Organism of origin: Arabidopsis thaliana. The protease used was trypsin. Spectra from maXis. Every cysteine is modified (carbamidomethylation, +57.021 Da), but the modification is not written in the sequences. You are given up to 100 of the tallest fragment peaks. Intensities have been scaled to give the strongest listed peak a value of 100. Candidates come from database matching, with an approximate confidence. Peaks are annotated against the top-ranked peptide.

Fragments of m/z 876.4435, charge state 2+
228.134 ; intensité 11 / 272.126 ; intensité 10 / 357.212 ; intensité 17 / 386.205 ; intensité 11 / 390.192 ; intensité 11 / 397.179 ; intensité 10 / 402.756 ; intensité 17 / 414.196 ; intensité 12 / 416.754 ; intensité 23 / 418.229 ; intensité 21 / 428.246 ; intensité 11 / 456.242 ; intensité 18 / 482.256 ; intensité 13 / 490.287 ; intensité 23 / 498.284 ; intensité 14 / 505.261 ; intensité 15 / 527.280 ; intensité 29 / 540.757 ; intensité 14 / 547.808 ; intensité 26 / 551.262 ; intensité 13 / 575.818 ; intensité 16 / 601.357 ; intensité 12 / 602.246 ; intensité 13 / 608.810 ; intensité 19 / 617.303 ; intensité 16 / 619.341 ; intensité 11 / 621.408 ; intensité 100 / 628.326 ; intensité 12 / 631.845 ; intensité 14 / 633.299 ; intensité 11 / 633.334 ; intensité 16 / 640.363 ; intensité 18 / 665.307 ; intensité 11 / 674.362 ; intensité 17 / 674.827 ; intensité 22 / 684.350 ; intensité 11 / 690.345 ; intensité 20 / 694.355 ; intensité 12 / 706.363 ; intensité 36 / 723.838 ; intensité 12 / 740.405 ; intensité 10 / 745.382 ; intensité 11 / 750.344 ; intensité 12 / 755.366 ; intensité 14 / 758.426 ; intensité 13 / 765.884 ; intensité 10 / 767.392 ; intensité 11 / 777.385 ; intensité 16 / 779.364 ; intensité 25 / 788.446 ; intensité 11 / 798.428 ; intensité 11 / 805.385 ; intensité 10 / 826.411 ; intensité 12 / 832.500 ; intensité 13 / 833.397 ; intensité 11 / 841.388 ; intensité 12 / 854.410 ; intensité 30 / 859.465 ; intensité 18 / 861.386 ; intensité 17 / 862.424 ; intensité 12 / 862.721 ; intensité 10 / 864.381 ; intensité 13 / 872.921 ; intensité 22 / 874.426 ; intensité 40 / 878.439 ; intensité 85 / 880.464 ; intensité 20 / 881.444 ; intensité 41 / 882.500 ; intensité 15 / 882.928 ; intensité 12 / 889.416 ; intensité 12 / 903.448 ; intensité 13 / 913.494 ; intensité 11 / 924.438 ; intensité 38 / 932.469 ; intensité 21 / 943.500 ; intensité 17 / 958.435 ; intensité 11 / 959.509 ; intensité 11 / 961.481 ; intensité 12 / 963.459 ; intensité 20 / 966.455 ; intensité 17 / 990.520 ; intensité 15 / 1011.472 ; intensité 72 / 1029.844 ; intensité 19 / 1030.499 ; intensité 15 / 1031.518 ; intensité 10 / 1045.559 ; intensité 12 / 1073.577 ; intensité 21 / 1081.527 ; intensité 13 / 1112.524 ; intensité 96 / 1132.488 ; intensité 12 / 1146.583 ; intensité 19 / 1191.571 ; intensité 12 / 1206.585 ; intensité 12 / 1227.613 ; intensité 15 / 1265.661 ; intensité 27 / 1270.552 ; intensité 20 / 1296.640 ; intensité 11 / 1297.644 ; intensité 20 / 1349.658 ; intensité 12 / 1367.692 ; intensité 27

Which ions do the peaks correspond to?
- y4, 418.229
- y5 +S, 505.261
- y9, 924.438
- y10 +S, 1011.472
- y11 +T, 1112.524
- y13 +AL, 1296.640
- y14 +A, 1367.692
- y14^2, 684.350
- b3 +AEA, 272.126
- b5 +LA, 456.242
- b6 +A, 527.280
- b7 +L, 640.363
- y14-18, 1349.658
- y16-18^2, 767.392
- int. AALT, 357.212

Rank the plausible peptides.
AEALAALTSAFNSSPSSK (prob. 99%)